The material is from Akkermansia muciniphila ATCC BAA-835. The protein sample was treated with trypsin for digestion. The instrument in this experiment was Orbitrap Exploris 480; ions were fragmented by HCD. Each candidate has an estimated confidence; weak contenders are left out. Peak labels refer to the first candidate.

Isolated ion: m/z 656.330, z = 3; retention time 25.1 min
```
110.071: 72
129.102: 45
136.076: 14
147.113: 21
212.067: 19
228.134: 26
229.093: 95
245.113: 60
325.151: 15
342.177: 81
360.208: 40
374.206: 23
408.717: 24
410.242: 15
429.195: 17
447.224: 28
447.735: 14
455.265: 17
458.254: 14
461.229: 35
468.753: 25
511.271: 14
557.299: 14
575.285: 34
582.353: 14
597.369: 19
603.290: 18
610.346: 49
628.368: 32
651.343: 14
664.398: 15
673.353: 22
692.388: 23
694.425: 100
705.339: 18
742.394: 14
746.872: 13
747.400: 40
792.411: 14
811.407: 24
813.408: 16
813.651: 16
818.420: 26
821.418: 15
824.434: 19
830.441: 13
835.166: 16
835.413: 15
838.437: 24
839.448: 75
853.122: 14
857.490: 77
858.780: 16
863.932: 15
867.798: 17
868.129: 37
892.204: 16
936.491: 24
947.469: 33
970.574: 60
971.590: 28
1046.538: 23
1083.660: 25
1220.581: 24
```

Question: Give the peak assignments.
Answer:
ion	m/z
imm. H	110.071
b5	610.346
y1-H2O	129.102
b6	747.400
b7^2+	461.229
b9^2+	575.285
y8	947.469
y7	818.420
y10	1220.581
y9	1046.538
b6^2+	374.206
y1	147.113
y6	705.339
a5	582.353
b12^2+	746.872

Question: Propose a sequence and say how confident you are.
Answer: RGLPWHC(+71.04)VELTEEQAK - 90%

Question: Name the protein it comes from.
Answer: Saccharopine dehydrogenase (Amuc_0148, B2ULU8), residues 387 to 402.

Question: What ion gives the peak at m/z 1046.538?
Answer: m/z 1046.538, ion y9, the last 9 residues (VELTEEQAK), charge 1+.

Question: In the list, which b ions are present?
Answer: b5, b6, b7, b9 and b12.

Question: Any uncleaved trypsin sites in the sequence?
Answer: The number of missed sites is 1: after R1.